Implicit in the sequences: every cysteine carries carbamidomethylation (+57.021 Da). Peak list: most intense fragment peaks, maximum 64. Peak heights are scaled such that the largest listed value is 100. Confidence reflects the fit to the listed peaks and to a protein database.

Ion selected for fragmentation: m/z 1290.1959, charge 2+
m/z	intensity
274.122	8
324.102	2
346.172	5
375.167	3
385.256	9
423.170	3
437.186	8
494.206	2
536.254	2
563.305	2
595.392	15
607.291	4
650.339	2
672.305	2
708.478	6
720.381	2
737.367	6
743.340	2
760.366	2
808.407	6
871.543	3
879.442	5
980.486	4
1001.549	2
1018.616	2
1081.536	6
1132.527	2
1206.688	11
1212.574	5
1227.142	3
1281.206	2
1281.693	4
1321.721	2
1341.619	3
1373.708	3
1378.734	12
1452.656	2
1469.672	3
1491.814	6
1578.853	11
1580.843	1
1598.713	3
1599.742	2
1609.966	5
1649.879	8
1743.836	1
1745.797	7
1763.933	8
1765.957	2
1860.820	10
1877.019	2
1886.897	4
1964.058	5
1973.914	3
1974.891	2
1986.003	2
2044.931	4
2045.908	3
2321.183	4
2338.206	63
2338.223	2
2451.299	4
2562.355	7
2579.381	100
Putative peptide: KLPGGYSLNASLGDSTFYLPIPLR, probability 99%
Modifications: none
Elemental formula: C120H187N29O34
Calculated monoisotopic mass: 2578.3795 Da
Explained intensity: 66%
Bonds covered: 16 of 23
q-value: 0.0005
Source protein: Uncharacterized protein (NEMVEDRAFT_v1g241481, A7RY46)
Position in protein: 153-176
Protein's organism: Nematostella vectensis
Neutral mass: 2578.377 Da
Peak labels: 375.167: internal PGGY, 385.256: y3, 595.392: y5, 708.478: y6, 871.543: y7, 1001.549: b10, 1018.616: y8, 1206.688: y10, 1281.206: precursor-H2O++, 1281.693: precursor-NH3++, 1321.721: y11, 1373.708: b14, 1378.734: y12, 1491.814: y13, 1578.853: y14, 1649.879: y15, 1763.933: y16, 1877.019: y17, 1964.058: y18, 2321.183: y22-NH3, 2338.206: y22, 2451.299: y23, 2579.381: precursor

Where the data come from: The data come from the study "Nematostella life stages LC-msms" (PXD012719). This sample is of Nematostella vectensis origin. Proteins were digested with trypsin. Analysis was carried out on Q Exactive. Where isotope peaks gave a fragment's charge, it was converted to its singly charged m/z.